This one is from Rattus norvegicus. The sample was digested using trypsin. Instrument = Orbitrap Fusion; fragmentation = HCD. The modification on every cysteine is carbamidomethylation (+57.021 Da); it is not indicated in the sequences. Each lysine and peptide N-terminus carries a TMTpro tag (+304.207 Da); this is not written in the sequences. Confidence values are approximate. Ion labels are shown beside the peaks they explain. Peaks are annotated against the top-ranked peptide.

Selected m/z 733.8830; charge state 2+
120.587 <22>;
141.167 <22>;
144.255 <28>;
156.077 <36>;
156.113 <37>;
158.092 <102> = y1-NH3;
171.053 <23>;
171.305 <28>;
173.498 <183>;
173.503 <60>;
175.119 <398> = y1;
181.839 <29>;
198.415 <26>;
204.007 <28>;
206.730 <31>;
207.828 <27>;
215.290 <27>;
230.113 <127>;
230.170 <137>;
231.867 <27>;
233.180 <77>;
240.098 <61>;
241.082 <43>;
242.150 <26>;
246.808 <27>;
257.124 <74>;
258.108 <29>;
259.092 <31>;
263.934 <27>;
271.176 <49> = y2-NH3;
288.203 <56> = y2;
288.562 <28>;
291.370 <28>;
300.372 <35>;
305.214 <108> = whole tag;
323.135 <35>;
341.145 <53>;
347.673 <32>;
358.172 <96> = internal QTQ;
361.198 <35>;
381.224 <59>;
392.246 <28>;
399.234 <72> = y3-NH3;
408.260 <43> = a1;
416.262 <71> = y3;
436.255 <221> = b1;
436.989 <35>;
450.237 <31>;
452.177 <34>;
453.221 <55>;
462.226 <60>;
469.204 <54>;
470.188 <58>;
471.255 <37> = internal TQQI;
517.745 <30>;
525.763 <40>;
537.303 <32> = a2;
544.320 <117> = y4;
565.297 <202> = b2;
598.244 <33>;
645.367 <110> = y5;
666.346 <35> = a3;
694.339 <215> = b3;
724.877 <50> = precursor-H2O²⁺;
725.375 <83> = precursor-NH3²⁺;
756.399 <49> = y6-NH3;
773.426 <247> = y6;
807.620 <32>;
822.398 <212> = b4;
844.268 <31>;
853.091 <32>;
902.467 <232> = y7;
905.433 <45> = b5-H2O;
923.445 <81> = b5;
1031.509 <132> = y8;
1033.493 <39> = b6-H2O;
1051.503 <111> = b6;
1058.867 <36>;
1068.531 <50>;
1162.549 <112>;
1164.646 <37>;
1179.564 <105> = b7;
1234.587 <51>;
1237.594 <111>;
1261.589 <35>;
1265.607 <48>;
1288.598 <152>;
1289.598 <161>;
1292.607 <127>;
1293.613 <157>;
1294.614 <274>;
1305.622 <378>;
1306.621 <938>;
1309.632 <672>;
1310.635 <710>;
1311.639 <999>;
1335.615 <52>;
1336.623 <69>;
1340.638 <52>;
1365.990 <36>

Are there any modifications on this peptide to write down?
Modifications to report: none.

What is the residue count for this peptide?
The peptide is 9 residues long.

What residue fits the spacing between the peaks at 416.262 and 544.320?
They sit 128.058 apart, and that matches glutamine (Q) (residue mass 128.059).

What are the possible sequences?
MEEQTQQIR, firm

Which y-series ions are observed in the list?
y1, y2, y3, y4, y5, y6, y7 and y8.

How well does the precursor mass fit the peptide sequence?
The deviation from the calculated m/z of 733.8833 is -0.4 ppm.

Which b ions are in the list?
b1, b2, b3, b4, b5, b6 and b7.

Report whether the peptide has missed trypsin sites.
It has none.